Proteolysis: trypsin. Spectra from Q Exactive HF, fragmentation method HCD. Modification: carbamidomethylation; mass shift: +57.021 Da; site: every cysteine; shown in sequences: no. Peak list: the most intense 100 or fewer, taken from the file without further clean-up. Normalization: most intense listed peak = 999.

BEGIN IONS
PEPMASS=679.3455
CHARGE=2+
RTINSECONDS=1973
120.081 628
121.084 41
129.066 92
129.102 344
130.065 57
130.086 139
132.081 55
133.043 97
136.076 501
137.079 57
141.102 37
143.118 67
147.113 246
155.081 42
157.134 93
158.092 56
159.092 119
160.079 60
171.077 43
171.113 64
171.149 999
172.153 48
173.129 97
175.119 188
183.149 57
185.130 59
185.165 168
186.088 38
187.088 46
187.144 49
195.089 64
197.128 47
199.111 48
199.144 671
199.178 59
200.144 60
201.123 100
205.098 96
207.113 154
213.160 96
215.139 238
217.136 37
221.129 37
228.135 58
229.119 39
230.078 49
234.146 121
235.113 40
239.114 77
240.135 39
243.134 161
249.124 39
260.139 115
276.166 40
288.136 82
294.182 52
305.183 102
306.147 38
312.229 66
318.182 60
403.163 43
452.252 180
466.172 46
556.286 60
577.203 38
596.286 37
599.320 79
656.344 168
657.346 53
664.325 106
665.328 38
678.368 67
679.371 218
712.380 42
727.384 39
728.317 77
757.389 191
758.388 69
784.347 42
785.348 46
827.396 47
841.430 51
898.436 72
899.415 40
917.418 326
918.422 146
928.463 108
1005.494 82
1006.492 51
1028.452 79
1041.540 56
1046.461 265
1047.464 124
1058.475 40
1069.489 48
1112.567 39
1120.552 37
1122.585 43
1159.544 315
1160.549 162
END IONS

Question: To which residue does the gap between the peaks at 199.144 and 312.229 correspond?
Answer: Spacing 113.085 -> leucine or isoleucine (L/I), residue mass 113.084.

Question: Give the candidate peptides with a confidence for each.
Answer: VVLECTGFFASK
Confidence: 99%

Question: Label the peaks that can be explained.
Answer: 120.081 [imm(F)]; 121.084 [imm(F) 13C]; 129.102 [y(1)-H2O]; 130.086 [y(1)-NH3]; 133.043 [imm(C(cam))]; 147.113 [y(1)]; 171.149 [a(2)]; 172.153 [a(2) 13C]; 185.165 [internal VL-CO]; 199.144 [b(2)]; 205.098 [internal GF]; 213.160 [internal VL]; 215.139 [internal LE-CO]; 234.146 [y(2)]; 243.134 [internal LE]; 288.136 [internal TGF-H2O]; 305.183 [y(3)]; 306.147 [internal TGF]; 312.229 [b(3)]; 403.163 [internal LEC]; 452.252 [y(4)]; 599.320 [y(5)]; 656.344 [y(6)]; 657.346 [y(6) 13C]; 757.389 [y(7)]; 758.388 [y(7) 13C]; 899.415 [y(8)-H2O]; 917.418 [y(8)]; 918.422 [y(8) 13C]; 1028.452 [y(9)-H2O]; 1046.461 [y(9)]; 1047.464 [y(9) 13C]; 1159.544 [y(10)]; 1160.549 [y(10) 13C]

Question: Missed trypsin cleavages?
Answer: No site was missed.

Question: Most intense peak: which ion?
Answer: That peak, m/z 171.149, is a(2): the first 2 residues (VV), charge 1+, minus CO.

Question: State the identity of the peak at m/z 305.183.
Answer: The peak at m/z 305.183 comes from y(3), that is, the last 3 residues (ASK), charge 1+.